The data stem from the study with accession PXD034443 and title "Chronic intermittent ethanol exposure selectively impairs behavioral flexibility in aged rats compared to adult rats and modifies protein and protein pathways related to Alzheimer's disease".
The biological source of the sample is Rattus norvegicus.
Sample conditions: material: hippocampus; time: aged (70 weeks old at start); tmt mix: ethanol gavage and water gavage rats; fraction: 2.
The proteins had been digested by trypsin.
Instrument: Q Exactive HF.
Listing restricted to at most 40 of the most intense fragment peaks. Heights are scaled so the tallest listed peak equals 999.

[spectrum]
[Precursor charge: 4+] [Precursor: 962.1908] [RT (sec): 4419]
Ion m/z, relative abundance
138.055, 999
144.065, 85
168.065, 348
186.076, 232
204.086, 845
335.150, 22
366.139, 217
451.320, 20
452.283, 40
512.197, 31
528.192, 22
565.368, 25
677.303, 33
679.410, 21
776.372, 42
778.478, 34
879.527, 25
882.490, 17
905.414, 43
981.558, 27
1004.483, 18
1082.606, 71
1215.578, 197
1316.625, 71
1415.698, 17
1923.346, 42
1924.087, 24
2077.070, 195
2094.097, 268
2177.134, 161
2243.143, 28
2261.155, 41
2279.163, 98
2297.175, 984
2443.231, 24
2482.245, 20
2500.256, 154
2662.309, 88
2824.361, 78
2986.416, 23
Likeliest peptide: (tmtpro)-FLNVTPNVEVNVEC(cam)R with an N-glycan of about 1752 Da, composition not settled
Posterior probability: 90%
Neutral mass: 3844.734 Da
Annotated peaks: 138.055 is HexNAc fragment oxonium, 144.065 is HexNAc fragment oxonium, 168.065 is HexNAc-2H2O oxonium, 186.076 is HexNAc-H2O oxonium, 204.086 is HexNAc oxonium, 335.150 is y2, 366.139 is HexHexNAc oxonium, 452.283 is b1, 528.192 is Hex2HexNAc oxonium, 565.368 is b2, 677.303 is y5, 679.410 is b3, 776.372 is y6, 778.478 is b4, 879.527 is b5, 905.414 is y7, 1004.483 is y8, 1215.578 is y10, 1316.625 is y11, 1415.698 is y12, 2094.097 is Y0, 2297.175 is Y1, 2500.256 is Y2, 2662.309 is Y3, 2824.361 is Y4, 2986.416 is Y5